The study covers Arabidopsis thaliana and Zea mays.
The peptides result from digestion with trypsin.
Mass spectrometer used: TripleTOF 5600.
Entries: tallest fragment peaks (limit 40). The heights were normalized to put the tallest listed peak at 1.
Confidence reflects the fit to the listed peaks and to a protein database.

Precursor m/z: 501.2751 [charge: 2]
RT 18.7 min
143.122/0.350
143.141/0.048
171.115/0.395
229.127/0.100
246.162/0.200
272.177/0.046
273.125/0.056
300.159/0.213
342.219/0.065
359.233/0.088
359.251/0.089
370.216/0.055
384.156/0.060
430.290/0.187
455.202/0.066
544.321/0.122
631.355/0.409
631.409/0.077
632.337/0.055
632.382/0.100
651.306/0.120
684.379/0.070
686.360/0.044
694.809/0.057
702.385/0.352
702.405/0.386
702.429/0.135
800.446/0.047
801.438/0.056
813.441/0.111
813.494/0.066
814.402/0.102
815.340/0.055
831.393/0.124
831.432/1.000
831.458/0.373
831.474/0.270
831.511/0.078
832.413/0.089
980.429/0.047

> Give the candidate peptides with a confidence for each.
AVEASNALAR 0.99

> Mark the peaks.
831.43 (y8), 631.36 (y6), 171.12 (b2), 702.39 (y7), 143.12 (a2), 300.16 (b3), 246.16 (y2), 430.29 (y4), 544.32 (y5), 813.44 (y8-18), 814.40 (y8-17), 229.13 (y2-17), 359.23 (y3), 684.38 (y7-18), 342.22 (y3-17), 273.13 (int ASN), 370.22 (int NALA)

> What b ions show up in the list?
b2 and b3.